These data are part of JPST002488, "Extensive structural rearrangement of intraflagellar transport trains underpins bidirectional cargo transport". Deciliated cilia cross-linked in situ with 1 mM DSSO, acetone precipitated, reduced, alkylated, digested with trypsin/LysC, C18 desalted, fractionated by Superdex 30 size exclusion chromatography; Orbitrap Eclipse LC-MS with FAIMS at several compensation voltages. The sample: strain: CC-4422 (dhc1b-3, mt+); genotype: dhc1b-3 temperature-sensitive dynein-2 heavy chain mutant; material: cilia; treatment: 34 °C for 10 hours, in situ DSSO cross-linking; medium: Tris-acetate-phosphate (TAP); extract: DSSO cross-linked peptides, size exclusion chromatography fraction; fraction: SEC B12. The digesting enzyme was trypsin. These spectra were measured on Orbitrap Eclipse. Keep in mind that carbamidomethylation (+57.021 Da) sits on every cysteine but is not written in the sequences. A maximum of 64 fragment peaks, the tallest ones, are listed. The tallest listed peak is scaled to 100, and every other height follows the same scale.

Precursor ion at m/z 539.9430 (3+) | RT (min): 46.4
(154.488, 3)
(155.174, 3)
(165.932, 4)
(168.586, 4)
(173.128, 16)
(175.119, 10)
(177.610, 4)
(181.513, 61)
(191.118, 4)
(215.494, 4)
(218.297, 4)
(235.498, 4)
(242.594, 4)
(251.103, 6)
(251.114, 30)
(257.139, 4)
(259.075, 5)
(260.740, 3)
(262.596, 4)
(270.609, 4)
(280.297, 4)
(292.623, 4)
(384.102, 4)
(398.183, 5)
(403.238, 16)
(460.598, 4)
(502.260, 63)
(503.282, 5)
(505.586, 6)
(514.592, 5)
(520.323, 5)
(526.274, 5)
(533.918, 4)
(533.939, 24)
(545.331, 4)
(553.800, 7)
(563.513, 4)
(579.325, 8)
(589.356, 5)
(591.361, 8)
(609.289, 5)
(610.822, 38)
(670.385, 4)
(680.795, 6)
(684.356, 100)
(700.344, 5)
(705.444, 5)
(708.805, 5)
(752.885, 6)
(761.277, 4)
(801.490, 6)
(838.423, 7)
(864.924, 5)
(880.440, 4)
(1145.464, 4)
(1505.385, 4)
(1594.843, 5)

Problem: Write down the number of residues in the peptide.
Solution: It contains 13 residues.

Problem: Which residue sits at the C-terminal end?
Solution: Arginine, R.

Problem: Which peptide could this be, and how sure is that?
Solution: [Acetyl]-AHFNSVDREFVVR
Estimated probability: 99%

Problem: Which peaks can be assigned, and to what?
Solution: y1 = 175.119; b2 = 251.114; b3 = 398.183; y6++ = 403.238; y12+++ = 502.260; y4 = 520.323; parent-H2O+++ = 533.939; y9++ = 553.800; y10++ = 610.822; y11++ = 684.356; y12++ = 752.885